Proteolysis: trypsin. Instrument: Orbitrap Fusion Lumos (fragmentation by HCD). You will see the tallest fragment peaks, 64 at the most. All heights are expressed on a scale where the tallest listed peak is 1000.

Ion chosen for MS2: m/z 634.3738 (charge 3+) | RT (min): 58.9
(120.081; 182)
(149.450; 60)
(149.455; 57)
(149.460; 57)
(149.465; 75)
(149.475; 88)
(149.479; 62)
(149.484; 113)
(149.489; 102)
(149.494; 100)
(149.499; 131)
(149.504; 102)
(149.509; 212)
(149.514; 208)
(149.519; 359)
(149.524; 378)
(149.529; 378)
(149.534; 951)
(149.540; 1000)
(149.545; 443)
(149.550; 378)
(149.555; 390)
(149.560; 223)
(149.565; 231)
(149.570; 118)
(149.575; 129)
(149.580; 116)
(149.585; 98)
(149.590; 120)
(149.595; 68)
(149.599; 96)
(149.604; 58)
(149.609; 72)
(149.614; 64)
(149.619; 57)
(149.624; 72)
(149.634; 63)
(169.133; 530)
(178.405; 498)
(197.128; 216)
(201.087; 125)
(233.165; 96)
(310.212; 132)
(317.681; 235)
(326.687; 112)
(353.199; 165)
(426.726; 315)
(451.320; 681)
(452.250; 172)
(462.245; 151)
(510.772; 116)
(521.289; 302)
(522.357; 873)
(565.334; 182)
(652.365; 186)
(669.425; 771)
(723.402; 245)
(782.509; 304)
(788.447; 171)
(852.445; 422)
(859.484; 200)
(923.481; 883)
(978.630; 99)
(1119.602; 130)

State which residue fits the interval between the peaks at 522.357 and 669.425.
For a gap of 147.068, the match is phenylalanine (F), with residue mass 147.068.

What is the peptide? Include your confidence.
1. (+304.21)-M(+15.99)ISAEAPVLFAK(+304.21)	almost certain

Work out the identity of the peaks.
120.081 immonium F, 310.212 PVL internal, 451.320 y1, 452.250 b1, 522.357 y2, 565.334 b2, 652.365 b3, 669.425 y3, 723.402 b4, 782.509 y4, 788.447 b5-CH4SO, 852.445 b5, 859.484 b6-CH4SO, 923.481 b6, 978.630 y6, 1119.602 b8